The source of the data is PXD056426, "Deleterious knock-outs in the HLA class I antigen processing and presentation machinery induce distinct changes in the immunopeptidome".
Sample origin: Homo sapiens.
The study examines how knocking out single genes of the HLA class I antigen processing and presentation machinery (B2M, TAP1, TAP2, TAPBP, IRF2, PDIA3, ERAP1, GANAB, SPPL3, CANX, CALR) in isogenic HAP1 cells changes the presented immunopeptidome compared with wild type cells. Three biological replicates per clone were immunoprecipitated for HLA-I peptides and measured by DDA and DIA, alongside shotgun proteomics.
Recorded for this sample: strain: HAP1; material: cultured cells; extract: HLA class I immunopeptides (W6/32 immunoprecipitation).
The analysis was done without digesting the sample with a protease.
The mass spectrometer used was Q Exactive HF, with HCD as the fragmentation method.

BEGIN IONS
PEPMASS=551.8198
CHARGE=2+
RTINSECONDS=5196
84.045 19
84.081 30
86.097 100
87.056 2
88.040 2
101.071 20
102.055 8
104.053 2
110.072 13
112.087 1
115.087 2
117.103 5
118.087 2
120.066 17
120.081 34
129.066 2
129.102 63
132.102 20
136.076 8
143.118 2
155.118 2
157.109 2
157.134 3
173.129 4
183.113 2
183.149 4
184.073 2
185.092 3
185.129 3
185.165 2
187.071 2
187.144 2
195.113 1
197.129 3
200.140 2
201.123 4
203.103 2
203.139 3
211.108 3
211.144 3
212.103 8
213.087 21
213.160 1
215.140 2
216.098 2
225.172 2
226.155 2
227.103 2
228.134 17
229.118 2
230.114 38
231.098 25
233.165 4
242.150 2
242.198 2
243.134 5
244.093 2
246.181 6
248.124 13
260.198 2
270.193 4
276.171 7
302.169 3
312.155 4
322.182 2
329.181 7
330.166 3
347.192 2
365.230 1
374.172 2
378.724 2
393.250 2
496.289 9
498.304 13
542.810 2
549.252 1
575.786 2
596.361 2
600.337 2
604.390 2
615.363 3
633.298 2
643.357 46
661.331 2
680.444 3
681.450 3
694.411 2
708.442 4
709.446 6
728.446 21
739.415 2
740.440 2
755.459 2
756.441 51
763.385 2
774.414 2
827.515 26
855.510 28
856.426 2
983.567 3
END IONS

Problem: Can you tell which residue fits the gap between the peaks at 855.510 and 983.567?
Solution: It works out to 128.057, which fits glutamine (Q) (residue mass 128.059).

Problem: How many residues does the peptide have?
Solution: It has 9 residues.

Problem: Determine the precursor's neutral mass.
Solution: 1101.625 Da, i.e. (m/z − 1.00728) × 2.

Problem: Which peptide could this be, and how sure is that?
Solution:
1. RLPEFIVQT - 0.99

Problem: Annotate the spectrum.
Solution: {"imm. E-18": 84.05, "imm. L/I": 86.10, "imm. Q": 101.07, "y1-18": 102.06, "imm. R-17": 112.09, "y1": 120.07, "imm. F": 120.08, "internal LP-28": 183.15, "internal IV-28": 185.17, "internal VQ-28": 200.14, "internal LP": 211.14, "internal IV": 213.16, "internal PE": 227.10, "internal VQ": 228.13, "y2-18": 230.11, "y2-17": 231.10, "a2": 242.20, "y2": 248.12, "b2": 270.19, "b5^2": 322.18, "y3-18": 329.18, "y3-17": 330.17, "y3": 347.19, "internal PEF": 374.17, "b6^2": 378.72, "b4": 496.29, "p-18^2": 542.81, "a5": 615.36, "b5": 643.36, "a6": 728.45, "b6-17": 739.42, "b6": 756.44, "a7": 827.52, "b7": 855.51, "b8": 983.57}

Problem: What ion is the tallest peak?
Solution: Ion: imm. L/I. m/z: 86.097. Corresponds to the immonium ion of leucine or isoleucine.

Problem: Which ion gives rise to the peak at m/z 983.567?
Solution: The identity of the m/z 983.567 peak is b8: the first 8 residues (RLPEFIVQ), charge 1+.

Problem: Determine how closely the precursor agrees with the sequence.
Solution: Theoretical m/z = 551.8164, thus error = +6.2 ppm.

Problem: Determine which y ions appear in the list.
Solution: y1, y2 and y3.